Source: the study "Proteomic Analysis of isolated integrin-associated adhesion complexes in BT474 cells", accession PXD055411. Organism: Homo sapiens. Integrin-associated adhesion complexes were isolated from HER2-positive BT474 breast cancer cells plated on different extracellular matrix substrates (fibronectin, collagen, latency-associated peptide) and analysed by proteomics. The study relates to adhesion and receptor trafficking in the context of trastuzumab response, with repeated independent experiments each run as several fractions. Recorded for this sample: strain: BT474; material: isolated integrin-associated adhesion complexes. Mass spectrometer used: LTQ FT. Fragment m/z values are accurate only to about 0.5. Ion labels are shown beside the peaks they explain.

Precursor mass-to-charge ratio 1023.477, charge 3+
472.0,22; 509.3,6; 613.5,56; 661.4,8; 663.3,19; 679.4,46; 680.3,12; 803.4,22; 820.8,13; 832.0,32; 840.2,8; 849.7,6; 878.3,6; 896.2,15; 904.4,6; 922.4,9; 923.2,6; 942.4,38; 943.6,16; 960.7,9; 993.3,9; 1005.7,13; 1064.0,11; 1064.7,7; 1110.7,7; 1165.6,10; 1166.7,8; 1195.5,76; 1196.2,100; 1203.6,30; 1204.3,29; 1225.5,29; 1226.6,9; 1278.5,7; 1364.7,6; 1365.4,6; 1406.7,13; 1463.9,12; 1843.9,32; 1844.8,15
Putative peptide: no confident match
Neutral mass: 3067.409 Da